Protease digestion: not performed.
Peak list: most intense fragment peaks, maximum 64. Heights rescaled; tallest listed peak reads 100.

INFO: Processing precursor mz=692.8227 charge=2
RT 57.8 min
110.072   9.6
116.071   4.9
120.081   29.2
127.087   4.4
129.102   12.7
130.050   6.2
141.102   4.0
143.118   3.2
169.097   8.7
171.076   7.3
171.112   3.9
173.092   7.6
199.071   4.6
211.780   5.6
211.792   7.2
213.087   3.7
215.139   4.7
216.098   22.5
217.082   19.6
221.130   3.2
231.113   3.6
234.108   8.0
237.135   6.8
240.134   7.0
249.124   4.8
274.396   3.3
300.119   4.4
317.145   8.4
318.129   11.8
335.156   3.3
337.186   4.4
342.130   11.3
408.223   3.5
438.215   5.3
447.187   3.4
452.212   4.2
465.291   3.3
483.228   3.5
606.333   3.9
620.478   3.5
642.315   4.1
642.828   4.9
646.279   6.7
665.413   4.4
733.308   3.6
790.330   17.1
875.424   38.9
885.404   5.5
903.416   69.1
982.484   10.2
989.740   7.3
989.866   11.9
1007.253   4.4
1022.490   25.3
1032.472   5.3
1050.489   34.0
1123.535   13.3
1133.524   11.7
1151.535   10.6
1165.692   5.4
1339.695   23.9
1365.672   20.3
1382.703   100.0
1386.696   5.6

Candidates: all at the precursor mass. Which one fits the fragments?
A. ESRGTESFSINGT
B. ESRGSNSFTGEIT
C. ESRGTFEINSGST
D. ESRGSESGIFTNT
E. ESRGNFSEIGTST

Answer: D
Tally of matched b and y ions: 1 for A, 1 for B, 1 for C, 10 for D and 1 for E.

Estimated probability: 99%
Fragment matches:
- 234.108: y2
- 335.156: y3
- 217.082: b2
- 646.279: b6
- 733.308: b7
- 790.330: b8
- 903.416: b9
- 452.212: b9^2
- 1050.489: b10
- 1151.535: b11
- 216.098: y2-18
- 317.145: y3-18
- 318.129: y3-17
- 199.071: b2-18
- 885.404: b9-18
- 1032.472: b10-18
- 1133.524: b11-18
- 875.424: a9
- 1022.490: a10
- 1123.535: a11
- 120.081: immonium F